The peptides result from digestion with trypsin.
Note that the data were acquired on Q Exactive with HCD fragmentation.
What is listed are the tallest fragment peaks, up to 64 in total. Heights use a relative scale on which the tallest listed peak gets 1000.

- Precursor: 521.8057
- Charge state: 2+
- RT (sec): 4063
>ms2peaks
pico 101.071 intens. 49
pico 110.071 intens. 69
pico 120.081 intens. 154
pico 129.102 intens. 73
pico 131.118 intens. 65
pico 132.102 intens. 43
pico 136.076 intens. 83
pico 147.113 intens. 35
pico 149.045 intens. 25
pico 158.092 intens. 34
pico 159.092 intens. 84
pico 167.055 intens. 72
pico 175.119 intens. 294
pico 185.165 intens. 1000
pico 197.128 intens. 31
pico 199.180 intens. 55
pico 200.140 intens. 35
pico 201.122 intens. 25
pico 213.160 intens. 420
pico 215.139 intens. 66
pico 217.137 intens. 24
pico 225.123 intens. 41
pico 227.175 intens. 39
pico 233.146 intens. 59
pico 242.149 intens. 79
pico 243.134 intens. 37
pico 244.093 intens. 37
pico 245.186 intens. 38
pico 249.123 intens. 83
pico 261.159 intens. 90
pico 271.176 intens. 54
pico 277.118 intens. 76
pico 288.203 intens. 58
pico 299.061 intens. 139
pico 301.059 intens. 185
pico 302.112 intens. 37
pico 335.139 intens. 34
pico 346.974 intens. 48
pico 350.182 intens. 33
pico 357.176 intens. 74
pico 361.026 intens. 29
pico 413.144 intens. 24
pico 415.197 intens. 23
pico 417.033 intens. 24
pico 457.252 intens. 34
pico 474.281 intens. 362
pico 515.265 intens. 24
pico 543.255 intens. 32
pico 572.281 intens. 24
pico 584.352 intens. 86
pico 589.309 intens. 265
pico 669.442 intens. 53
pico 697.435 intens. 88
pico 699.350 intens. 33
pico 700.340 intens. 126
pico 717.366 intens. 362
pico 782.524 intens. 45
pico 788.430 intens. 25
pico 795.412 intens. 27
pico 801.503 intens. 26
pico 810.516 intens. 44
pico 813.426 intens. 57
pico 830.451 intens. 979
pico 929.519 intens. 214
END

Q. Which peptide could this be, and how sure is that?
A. {"IVLQDWLR": "high"}

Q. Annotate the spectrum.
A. 185.17 is a2; 830.45 is y6; 213.16 is b2; 474.28 is y3; 717.37 is y5; 175.12 is y1; 589.31 is y4; 929.52 is y7; 700.34 is y5-NH3; 159.09 is imm W; 242.15 is internal-LQ; 357.18 is internal-LQD; 288.20 is y2; 813.43 is y6-NH3; 271.18 is y2-NH3; 101.07 is imm Q; 244.09 is internal-QD; 302.11 is internal-DW; 158.09 is y1-NH3; 457.25 is y3-NH3; 699.35 is y5-H2O; 350.18 is y5-H2O++; 543.26 is internal-LQDW; 572.28 is y4-NH3; 415.20 is internal-DWL

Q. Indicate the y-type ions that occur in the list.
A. y1, y2, y3, y4, y5, y6 and y7.

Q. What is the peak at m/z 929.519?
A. m/z 929.519, ion y7, the last 7 residues (VLQDWLR), charge 1+.

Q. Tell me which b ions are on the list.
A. b2.